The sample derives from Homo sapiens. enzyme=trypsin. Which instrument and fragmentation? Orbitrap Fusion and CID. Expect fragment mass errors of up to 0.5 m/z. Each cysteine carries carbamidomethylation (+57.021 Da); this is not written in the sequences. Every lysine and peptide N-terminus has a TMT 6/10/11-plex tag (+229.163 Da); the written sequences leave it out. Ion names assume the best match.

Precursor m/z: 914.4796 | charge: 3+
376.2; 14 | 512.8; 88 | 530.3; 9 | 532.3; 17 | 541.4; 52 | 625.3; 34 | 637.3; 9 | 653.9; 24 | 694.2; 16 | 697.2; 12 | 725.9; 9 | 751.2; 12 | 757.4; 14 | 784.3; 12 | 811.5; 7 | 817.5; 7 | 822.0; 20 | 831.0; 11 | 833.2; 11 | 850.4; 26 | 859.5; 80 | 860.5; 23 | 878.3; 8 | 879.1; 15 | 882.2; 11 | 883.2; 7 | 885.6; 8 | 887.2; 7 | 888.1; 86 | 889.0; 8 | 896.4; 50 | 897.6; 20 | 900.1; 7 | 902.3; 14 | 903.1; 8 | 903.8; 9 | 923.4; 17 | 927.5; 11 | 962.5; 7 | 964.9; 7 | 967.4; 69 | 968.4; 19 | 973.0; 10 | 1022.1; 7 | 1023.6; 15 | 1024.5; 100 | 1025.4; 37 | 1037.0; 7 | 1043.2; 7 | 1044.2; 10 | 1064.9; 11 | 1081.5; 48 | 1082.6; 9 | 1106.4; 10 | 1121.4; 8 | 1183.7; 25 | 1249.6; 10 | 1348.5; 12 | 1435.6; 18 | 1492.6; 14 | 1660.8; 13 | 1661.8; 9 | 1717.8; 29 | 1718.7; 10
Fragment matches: 376.2 y1 +K | 532.3 y3 +GV | 757.4 y5 +PQ | 927.5 y7 +P(ox)G | 1081.5 y9 +GP | 541.4 y9^2 | 1249.6 y11 +PA | 625.3 y11^2 | 653.9 y12^2 +G | 697.2 y13^2 +S | 725.9 y14^2 +G | 888.1 y18^2 | 923.4 y19^2 +A | 973.0 y20^2 +V | 1106.4 y23^2 +PP(ox)G | 530.3 b4 | 896.4 b8 | 967.4 b9 +A | 1121.4 b11 +GP | 1348.5 b14 +P(ox)GG | 1435.6 b15 +S | 1492.6 b16 +G | 1660.8 b18 +PA | 831.0 b18^2 | 1183.7 b26^2 | 879.1 y18-H2O^2 | 878.3 b8-H2O | 637.3 b13-H2O^2 | 822.0 b18-H2O^2 | 512.8 y8^2 or b10^2 | 850.4 b19-H2O^2 or y17-H2O^2 | 859.5 y17^2 or b19^2 | 1024.5 y8 or b10 | 1717.8 b19 or y17 | 897.6 b8 13C | 968.4 b9 13C | 1082.6 y9 13C | 1661.8 b18 13C
Putative IDs:
1. GEGGPP(ox)GVAGPP(ox)GGSGPAGPP(ox)GPQGVK (likely, 65%)
Precursor neutral mass: 2740.417 Da